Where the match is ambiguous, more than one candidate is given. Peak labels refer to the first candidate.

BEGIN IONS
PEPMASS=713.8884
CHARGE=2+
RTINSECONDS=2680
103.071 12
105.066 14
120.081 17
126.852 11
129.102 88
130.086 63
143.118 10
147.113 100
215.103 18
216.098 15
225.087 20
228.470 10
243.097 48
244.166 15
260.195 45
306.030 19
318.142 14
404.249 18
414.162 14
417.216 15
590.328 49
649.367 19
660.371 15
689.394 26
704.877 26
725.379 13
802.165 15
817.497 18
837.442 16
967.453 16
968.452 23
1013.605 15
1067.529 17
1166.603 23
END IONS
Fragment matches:
147.113: y1 +K
260.195: y2 +I
404.249: y4 +GS
590.328: y5 +W
689.394: y6 +V
817.497: y7 +K
1013.605: y9 +PV
243.097: b2 +(+26.02)-ES
414.162: b4 +NG
837.442: b8
129.102: y1-H2O
130.086: y1-NH3
225.087: b2-H2O
215.103: a2
704.877: parent-H2O²⁺
Candidate: (+26.02)-ESNGPVKVWGSIK (0.80)
Measured neutral mass: 1425.762 Da

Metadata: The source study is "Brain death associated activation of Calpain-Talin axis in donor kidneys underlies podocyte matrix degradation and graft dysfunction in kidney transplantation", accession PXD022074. The sample is from Homo sapiens. Protease used: trypsin. The instrument was Q Exactive HF.